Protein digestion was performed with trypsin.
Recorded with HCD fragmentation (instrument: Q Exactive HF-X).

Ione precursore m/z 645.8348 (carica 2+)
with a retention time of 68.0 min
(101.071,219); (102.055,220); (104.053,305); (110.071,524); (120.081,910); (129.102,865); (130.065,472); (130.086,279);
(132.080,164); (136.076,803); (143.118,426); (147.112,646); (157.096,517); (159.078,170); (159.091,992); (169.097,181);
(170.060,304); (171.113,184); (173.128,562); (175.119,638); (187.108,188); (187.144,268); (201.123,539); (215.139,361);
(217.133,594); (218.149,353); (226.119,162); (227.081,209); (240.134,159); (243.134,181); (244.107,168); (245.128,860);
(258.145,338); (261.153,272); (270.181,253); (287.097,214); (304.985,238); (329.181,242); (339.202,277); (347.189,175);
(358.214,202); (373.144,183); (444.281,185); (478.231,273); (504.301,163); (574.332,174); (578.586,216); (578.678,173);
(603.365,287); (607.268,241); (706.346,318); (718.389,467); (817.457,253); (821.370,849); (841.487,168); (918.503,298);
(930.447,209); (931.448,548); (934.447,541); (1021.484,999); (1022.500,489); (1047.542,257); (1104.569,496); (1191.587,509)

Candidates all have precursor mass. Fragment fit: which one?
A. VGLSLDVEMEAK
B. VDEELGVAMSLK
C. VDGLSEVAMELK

A; VGLSLDVEMEAK.

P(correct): 99%
Fragment annotation: y1 = 147.112 | y2 = 218.149 | y3 = 347.189 | y4 = 478.231 | y5 = 607.268 | y6 = 706.346 | y7 = 821.370 | y8 = 934.447 | y9 = 1021.484 | y11 = 1191.587 | b2 = 157.096 | b3 = 270.181 | y1-NH3 = 130.086 | y2-NH3 = 201.123 | y3-H2O = 329.181 | b4-H2O = 339.202 | a2 = 129.102 | int(GLS-H2O) = 240.134 | int(GLS) = 258.145 | E immonium = 102.055 | M immonium = 104.053